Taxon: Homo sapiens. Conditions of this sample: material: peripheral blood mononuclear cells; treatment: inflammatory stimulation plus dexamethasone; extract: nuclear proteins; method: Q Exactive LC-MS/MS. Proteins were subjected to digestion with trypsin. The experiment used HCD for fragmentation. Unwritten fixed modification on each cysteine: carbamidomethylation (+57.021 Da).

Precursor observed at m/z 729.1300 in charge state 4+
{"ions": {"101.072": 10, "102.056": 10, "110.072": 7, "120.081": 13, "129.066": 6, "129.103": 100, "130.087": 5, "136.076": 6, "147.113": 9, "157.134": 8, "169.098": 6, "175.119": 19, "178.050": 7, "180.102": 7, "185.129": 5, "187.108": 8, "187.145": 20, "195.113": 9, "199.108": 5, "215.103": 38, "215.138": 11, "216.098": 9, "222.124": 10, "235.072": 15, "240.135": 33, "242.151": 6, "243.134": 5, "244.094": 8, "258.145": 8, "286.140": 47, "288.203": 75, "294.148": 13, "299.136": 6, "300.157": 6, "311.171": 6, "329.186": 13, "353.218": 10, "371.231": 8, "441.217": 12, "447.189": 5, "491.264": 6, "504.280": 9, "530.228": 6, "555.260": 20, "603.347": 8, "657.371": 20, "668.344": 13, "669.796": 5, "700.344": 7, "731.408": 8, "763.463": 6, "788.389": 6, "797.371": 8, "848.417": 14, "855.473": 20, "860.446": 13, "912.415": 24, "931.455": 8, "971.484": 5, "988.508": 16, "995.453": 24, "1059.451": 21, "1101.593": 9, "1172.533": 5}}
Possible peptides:
  EKAENEKIQNEQLEKLQEQVTDLR at M+1 (confidence 90%)
Modifications: none
Calculated mass: 2911.4887 Da
Explained intensity: 30%
Bond coverage: 10 of 23
Taxon: Homo sapiens
Precursor neutral mass: 2912.491 Da (M+1 peak)
Interpreted peaks: 101.072 imm Q, 102.056 a1, 175.119 y1, 240.135 b2-H2O, 258.145 b2, 288.203 y2, 311.171 b3-H2O, 329.186 b3, 353.218 internal EKI-H2O, 371.231 internal EKI, 504.280 y4, 603.347 y5, 731.408 y6, 860.446 y7, 971.484 y8-NH3, 988.508 y8, 1101.593 y9